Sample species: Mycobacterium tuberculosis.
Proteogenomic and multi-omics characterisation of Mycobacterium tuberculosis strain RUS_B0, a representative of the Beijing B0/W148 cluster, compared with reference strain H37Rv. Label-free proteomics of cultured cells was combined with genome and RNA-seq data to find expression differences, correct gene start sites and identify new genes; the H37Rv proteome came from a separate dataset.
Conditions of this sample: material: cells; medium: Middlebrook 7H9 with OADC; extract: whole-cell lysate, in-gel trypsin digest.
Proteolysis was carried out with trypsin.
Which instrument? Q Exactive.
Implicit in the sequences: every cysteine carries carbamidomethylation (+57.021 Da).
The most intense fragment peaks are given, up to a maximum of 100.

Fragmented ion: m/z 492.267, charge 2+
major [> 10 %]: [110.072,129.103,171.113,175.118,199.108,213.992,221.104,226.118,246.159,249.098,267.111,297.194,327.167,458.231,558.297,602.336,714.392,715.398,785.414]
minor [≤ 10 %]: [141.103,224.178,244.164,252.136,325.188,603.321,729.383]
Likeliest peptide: TPAGVPAGASR (confidence 99%)
Formula: C41H70N14O14
Theoretical neutral mass: 982.5196 Da
Bond coverage: 5 of 10
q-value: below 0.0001
Residues the ladder does not order: T1-P2, P6-S10
Identified fragments: y1 = 175.118; y6 = 558.297; y8 = 714.392; y9 = 785.414; b2 = 199.108; b4 = 327.167; b3-H2O = 252.136; a2 = 171.113; int PAG = 226.118; int PAGV = 325.188